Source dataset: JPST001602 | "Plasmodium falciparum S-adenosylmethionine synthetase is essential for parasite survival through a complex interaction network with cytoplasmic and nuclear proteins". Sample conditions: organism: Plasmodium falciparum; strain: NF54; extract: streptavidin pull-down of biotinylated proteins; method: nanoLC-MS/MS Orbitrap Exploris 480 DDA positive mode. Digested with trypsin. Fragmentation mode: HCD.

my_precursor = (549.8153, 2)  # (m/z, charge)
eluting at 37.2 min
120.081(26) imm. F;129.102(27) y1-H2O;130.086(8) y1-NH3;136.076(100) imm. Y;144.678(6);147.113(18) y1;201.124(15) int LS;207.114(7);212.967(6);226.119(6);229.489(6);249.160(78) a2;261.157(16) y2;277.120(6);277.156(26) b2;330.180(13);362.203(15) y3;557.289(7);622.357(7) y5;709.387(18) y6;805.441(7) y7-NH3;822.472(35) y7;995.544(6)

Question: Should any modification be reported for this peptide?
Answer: None.

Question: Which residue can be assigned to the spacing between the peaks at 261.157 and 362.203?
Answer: The gap comes to 101.046. The residue that fits is threonine (T), residue mass 101.048.

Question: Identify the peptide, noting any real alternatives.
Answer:
1. YLLSFLTNK, 0.99

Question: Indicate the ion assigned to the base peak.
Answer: m/z 136.076: imm. Y, the immonium ion of tyrosine.

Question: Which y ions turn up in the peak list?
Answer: y1, y2, y3, y5, y6 and y7.

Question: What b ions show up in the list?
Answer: b2.

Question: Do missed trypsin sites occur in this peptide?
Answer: None.